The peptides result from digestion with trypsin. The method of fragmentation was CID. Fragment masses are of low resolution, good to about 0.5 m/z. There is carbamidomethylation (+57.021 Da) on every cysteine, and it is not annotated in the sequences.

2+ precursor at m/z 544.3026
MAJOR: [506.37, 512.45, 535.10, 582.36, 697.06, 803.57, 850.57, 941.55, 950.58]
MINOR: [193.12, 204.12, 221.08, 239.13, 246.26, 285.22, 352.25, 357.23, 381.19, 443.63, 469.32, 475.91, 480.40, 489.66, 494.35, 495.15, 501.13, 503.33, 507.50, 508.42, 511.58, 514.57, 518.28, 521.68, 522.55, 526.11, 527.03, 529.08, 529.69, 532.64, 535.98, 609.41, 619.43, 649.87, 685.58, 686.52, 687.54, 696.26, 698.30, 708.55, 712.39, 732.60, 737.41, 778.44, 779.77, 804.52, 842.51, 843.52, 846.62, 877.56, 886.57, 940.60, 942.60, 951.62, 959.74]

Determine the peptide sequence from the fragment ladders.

Neutral precursor mass: 1086.591 Da, from m/z 544.3026 at charge 2+.

y-ion series, C-terminus onward, starting at 19.018 (water plus a proton):
y2 246.26: +227.24 = tentatively A + R, or K/Q + V, or L/I + N, order unknown
y4 506.37: +260.11 = tentatively E + M, or F + L/I, or L/I + M(+15.99), or P + Y, order unknown
y5 619.43: +113.06 = L/I
y6 732.60: +113.17 = L/I
y7 803.57: +70.97 = A
y8 950.58: +147.01 = tentatively F, or M(+15.99)
Taking the last y ion from MH+ leaves 137.02 = H

In the b series, reading runs from the N-terminus and begins at a proton (1.007):
b2 285.22: +284.21 = tentatively F + H, or H + M(+15.99), or K/Q + R, order unknown
b4 469.32: +184.10 = tentatively A + L/I, or P + S, order unknown
b5 582.36: +113.04 = L/I
b7 842.51: +260.15 = tentatively E + M, or F + L/I, or L/I + M(+15.99), or P + Y, order unknown
b8 941.55: +99.04 = V
End of the b ladder to MH+ - H2O: 128.04 = K/Q

These steps get as far as H<gap 147.01>ALL<gap 260.15>V(K/Q), leaving the gaps open. Mass does not tell L from I, so L stands for either.

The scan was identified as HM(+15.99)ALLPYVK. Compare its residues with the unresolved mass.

147.01: M(+15.99), 147.035 by calculation
260.15: PY, 260.116 by calculation
The whole peptide comes to 1086.590 Da, against 1086.591 measured.

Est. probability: 99%
Peak annotations: y7 (803.57), y4 (506.37), y8 (950.58), b5 (582.36), b8 (941.55), b7 (842.51), b2 (285.22), y6 (732.60), y7 isotope (804.52), y5 (619.43), b8 isotope (942.60), y8 isotope (951.62), y2 (246.26), b4 (469.32), y4 isotope (507.50), b7 isotope (843.52)